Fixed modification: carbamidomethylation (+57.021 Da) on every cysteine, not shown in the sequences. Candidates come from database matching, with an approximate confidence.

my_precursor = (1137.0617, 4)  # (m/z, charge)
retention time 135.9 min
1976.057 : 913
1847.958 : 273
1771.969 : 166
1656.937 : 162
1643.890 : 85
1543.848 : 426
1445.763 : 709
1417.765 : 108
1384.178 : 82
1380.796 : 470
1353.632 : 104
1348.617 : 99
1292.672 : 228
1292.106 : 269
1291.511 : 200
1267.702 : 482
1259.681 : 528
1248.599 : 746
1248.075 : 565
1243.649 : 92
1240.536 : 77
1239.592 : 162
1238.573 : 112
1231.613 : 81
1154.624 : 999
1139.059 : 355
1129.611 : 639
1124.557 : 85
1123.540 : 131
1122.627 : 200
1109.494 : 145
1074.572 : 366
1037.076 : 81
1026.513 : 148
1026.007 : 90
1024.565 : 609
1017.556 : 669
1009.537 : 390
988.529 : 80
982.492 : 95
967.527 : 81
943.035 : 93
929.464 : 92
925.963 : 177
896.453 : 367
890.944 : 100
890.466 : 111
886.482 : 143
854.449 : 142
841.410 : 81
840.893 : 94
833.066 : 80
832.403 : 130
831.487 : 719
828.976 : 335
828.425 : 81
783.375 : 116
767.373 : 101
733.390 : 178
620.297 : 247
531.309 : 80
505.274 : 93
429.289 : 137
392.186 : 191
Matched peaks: 767.373: b13(2+) | 832.403: y22(3+) | 840.893: b14(2+) | 925.963: b16(2+) | 929.464: y7 | 982.492: b17(2+) | 1026.007: b18(2+) | 1026.513: b18(2+) isotope | 1123.540: y9 | 1238.573: y10 | 1239.592: y22-17(2+) | 1248.075: y22(2+)
Top candidate: RSSECMKDDPITLFVALSPQGTAQGELFLDDGHTFNYQTR
Assignment confidence: 60%
Observed mass: 4544.218 Da

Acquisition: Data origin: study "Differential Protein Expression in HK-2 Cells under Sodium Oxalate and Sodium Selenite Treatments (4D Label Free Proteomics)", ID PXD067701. Species of origin: Homo sapiens. Sample conditions: strain: HK-2; material: cells. The enzyme used for digestion was trypsin. Fragmentation was carried out by HCD, with Q Exactive as the instrument.